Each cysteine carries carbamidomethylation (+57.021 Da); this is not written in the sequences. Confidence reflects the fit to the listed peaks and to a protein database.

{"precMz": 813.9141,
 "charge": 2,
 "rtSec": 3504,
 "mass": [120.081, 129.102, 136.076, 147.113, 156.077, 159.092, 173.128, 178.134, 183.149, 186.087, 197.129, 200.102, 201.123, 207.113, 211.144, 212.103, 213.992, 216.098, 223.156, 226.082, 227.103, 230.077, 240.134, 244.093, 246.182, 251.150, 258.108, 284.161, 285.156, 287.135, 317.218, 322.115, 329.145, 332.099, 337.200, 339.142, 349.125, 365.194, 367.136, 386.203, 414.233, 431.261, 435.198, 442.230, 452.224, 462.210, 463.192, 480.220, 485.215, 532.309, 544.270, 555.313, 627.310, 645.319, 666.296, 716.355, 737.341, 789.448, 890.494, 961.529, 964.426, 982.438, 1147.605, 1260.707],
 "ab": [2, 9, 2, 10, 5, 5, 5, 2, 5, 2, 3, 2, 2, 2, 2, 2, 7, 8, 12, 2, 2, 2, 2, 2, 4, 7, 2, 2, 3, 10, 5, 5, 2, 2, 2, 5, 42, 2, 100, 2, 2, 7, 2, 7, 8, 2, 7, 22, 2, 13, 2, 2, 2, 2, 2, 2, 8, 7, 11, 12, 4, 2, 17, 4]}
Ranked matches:
1. DNHIWATGSITNAVK - very strong
Modifications: none; Elemental formula: C71H111N21O23; Error: -1.5 ppm; Bond coverage: 12 of 14; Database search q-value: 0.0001; Protein match: Nicotinate-nucleotide pyrophosphorylase [carboxylating] (BNA6, P43619); Position in protein: 177-191; Organism: Saccharomyces cerevisiae; Order not shown by the fragments: D1-N2, G8-S9
Fragment assignments: {"147.113": "y1", "246.182": "y2", "317.218": "y3", "431.261": "y4", "532.309": "y5", "789.448": "y8", "890.494": "y9", "961.529": "y10", "1147.605": "y11", "230.077": "b2", "367.136": "b3", "480.220": "b4", "666.296": "b5", "737.341": "b6", "982.438": "b9", "129.102": "y1-H2O", "414.233": "y4-NH3", "349.125": "b3-H2O", "462.210": "b4-H2O", "463.192": "b4-NH3", "964.426": "b9-H2O", "339.142": "a3", "452.224": "a4", "173.128": "int(SI-CO)", "186.087": "int(NA)", "201.123": "int(SI)", "216.098": "int(TN)", "223.156": "int(HI-CO)", "251.150": "int(HI)", "285.156": "int(NAV)", "287.135": "int(TNA)", "365.194": "int(NHI)", "386.203": "int(TNAV)", "159.092": "imm W"}

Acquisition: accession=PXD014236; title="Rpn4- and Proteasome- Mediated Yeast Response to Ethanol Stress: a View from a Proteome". Origin (species): Saccharomyces cerevisiae. enzyme=trypsin. Spectrometer: Q Exactive HF.